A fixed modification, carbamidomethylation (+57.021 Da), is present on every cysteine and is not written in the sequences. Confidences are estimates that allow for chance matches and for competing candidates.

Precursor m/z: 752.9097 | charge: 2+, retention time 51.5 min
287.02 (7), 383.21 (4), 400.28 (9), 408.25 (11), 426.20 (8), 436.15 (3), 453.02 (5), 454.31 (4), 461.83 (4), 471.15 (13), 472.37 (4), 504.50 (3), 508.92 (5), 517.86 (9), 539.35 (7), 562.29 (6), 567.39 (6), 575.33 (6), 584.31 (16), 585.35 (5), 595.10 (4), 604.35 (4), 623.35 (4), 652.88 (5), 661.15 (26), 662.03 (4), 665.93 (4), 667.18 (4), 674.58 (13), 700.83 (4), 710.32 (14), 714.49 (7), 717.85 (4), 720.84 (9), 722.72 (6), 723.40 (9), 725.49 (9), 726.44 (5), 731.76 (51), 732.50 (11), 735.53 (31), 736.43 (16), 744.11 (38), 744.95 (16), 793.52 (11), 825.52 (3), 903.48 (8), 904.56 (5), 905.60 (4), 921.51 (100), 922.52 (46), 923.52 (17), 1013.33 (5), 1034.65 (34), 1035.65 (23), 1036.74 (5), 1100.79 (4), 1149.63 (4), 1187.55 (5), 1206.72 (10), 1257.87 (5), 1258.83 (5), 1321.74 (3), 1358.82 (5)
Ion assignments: y5 562.29 | y6 +Y 725.49 | y8 +PV 921.51 | y9 +I 1034.65 | y9^2+ 517.86 | y10 +D 1149.63 | y10^2+ 575.33 | y11 +G 1206.72 | y12^2+ +N 661.15 | b5 471.15 | b6 +I 584.31 | b13 1358.82 | y8-H2O 903.48 | b5-NH3 454.31 | b6-NH3 567.39 | precursor-H2O^2+ 744.11 | b6 M+1 585.35 | y6 M+1 726.44 | y8 M+1 922.52 | y9 M+1 1035.65
Top candidate: ALNGDIPVYRSATK
Certainty: secure, 99%
Could also be: n/a
Modifications: none | Precursor mass error: +0.2 ppm | Species: Bacillus subtilis | Measured neutral mass: 1503.805 Da

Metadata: Sample species: Bacillus subtilis subsp. subtilis str. 168. Conditions of this sample: strain: 168 trp+; material: cells; extract: Lys-C digest; method: LTQ Orbitrap Elite, CID. The fragmentation method was CID. The fragment scans are low resolution (about ±0.5 m/z).